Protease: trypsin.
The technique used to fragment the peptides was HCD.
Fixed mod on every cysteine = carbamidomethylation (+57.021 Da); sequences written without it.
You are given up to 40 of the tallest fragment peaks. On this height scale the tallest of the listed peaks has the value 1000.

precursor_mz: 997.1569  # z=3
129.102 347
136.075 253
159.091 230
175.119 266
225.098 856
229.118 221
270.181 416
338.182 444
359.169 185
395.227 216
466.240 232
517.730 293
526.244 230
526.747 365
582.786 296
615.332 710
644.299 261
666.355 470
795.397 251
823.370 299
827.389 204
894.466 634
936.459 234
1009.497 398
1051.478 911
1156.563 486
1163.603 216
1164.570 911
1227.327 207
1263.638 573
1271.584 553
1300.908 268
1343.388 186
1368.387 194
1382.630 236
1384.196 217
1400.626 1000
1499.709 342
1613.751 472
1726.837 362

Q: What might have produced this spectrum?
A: SHLGAENNIDLVLNVEDFDVESKFER, probability 99%

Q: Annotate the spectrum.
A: y1 at 175.119, b2 at 225.098, internal ID at 229.118, b3 at 338.182, b5 at 466.240, b10-NH3++ at 517.730, b10++ at 526.244, b11++ at 582.786, y5 at 666.355, y6 at 795.397, b8 at 823.370, y7 at 894.466, b9 at 936.459, y8 at 1009.497, b10 at 1051.478, y9 at 1156.563, b11 at 1164.570, b12 at 1263.638, y10 at 1271.584, y11-H2O at 1382.630, y11 at 1400.626, y12 at 1499.709, y13 at 1613.751, y14 at 1726.837

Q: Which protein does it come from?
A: Lipid scramblase CLPTM1L (CLPTM1L, Q96KA5), residues 63 to 88.